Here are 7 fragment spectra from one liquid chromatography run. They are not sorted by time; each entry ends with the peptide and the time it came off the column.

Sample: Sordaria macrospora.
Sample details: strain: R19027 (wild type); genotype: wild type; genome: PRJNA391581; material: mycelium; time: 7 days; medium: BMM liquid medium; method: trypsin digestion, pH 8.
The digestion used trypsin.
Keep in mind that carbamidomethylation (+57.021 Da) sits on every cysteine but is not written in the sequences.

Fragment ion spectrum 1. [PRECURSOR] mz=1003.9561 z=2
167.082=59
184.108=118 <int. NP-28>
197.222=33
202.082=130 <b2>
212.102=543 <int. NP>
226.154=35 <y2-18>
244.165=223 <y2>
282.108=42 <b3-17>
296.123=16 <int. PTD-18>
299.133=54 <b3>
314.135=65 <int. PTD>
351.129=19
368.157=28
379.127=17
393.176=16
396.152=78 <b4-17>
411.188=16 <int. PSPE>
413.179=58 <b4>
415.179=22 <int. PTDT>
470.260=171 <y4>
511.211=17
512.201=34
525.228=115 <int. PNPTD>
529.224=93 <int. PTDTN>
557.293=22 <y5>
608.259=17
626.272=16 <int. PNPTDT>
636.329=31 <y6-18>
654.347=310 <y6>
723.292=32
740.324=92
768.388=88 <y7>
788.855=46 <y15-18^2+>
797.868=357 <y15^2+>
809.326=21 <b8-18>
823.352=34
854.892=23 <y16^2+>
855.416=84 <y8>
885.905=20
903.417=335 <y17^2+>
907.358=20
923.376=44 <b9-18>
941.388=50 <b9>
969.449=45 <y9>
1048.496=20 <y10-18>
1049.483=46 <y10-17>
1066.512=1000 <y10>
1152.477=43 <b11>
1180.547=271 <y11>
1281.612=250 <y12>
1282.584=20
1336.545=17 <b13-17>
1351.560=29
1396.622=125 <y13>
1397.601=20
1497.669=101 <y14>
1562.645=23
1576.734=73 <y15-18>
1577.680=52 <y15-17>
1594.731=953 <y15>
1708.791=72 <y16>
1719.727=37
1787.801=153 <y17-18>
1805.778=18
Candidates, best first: {"SNPNPTDTNPNSNPSPEPK": 0.99}
Recorded at 18.5 min

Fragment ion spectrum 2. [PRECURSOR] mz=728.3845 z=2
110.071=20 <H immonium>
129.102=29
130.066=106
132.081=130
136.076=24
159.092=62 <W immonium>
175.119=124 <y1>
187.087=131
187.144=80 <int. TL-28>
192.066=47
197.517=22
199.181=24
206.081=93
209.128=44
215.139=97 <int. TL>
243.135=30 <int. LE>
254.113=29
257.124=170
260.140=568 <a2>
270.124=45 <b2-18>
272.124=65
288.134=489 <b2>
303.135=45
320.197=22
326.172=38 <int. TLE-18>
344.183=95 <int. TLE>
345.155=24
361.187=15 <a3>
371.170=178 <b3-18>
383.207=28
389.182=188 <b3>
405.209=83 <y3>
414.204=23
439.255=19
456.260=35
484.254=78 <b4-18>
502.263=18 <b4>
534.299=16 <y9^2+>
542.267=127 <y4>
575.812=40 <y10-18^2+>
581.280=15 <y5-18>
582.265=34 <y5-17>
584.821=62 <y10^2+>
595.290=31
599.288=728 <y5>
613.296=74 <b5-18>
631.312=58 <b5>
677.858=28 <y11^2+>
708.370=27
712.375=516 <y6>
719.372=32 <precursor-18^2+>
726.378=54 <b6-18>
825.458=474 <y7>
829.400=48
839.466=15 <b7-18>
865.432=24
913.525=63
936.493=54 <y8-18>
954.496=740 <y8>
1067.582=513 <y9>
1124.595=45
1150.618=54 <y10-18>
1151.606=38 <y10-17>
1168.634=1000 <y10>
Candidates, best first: {"TWTLELLGHTER": 0.99}
Recorded at 56.4 min

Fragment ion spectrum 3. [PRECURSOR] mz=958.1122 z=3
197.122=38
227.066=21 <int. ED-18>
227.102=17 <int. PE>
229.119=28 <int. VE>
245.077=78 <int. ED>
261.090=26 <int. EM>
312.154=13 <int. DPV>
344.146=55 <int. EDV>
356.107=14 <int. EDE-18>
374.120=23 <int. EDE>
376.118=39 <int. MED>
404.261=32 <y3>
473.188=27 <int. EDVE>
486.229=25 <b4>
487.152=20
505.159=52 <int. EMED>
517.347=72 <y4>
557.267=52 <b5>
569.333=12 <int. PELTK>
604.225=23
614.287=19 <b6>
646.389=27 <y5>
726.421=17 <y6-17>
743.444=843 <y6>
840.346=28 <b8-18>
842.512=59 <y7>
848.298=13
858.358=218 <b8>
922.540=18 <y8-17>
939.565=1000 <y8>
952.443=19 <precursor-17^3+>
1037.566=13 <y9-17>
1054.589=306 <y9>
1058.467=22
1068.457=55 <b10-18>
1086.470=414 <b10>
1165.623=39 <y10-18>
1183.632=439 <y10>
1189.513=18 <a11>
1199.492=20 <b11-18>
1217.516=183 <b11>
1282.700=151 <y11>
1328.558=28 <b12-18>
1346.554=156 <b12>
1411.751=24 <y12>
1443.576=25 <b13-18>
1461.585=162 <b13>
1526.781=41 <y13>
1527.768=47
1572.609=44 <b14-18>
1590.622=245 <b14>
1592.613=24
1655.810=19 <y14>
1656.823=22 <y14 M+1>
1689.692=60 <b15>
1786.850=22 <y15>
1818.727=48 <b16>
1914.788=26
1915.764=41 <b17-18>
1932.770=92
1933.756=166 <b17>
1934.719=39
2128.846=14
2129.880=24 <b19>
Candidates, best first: {"EREAAGEDVEMEDEVEDPVPELTKR": 0.99}
Recorded at 49.7 min

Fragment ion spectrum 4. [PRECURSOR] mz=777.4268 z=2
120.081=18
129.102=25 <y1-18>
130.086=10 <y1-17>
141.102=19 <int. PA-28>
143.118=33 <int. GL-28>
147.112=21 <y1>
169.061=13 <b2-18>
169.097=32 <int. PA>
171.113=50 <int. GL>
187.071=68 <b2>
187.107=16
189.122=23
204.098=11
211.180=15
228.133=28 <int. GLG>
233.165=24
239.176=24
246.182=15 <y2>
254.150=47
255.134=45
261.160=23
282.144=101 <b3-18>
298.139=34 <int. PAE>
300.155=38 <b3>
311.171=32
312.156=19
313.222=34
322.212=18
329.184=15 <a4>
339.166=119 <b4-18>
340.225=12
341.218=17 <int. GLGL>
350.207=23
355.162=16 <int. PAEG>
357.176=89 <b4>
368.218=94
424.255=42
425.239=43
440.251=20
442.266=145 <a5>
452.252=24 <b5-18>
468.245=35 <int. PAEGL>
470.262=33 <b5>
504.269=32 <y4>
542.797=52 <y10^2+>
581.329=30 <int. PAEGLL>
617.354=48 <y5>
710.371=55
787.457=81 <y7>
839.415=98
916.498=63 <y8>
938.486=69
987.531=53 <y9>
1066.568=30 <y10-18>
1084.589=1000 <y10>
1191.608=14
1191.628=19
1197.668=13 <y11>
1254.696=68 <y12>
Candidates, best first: {"EGLGLPAEGLLEEVK": 0.99}
Recorded at 78.9 min

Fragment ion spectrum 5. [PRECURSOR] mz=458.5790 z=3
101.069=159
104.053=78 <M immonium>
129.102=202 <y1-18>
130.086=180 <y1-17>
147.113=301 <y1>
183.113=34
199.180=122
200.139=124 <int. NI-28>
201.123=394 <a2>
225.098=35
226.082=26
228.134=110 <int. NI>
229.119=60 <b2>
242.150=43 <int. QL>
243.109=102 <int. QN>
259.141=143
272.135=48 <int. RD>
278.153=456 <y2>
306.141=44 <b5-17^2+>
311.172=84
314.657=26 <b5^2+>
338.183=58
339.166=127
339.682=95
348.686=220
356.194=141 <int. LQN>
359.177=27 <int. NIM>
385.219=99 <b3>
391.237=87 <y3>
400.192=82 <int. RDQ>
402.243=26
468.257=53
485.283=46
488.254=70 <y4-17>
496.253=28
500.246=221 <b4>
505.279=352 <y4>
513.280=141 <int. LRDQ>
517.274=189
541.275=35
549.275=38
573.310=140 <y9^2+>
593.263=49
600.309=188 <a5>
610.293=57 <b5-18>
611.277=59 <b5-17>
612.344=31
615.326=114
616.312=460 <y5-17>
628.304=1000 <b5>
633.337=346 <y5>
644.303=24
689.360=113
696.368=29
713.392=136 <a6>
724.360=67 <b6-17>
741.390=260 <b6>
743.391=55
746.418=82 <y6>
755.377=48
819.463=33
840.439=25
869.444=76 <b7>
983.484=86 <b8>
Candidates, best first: {"DLRDQLQNIMK": 0.99}
Recorded at 58.3 min

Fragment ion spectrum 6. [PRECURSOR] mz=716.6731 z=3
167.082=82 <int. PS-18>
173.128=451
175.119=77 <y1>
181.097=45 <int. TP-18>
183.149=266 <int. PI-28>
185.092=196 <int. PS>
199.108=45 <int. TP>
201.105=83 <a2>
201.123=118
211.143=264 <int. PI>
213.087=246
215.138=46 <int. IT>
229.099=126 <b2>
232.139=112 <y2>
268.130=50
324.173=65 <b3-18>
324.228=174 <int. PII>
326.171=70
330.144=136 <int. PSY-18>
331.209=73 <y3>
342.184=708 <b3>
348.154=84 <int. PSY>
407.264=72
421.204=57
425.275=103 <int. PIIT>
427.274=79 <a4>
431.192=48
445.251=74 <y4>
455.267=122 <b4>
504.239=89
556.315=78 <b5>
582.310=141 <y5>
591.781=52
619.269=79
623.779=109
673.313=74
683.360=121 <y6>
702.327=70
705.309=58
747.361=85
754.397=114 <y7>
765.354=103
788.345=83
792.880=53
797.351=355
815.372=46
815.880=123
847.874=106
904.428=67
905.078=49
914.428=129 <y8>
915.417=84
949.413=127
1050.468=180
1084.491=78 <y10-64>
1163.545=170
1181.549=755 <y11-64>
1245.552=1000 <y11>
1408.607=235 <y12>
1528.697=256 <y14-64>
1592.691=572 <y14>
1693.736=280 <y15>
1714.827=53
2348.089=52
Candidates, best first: {"MPIITPSYPSM[Oxidation]CATHNVGR": 0.99}
Recorded at 44.6 min

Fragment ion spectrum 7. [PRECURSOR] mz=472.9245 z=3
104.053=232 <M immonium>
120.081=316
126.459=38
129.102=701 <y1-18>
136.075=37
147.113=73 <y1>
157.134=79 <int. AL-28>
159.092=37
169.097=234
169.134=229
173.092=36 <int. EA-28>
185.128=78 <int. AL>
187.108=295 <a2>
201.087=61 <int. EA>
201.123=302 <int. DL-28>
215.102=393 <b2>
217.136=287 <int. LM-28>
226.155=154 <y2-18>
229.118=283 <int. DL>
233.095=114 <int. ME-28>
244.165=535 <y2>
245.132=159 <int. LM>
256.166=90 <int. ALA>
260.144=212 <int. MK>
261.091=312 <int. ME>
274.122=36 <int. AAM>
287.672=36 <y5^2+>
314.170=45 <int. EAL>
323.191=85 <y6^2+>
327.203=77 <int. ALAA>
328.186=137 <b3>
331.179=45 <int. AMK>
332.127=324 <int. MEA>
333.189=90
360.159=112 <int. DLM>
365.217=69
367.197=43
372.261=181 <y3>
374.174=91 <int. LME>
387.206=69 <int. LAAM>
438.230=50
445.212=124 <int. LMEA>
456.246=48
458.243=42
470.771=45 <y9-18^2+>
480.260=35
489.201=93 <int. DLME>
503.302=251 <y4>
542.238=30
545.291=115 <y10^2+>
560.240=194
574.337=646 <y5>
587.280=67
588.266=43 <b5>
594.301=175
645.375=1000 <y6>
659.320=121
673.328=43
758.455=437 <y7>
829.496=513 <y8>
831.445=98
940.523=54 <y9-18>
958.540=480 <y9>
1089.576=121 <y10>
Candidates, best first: {"VDLMEALAAMKPK": 0.99}
Recorded at 73.3 min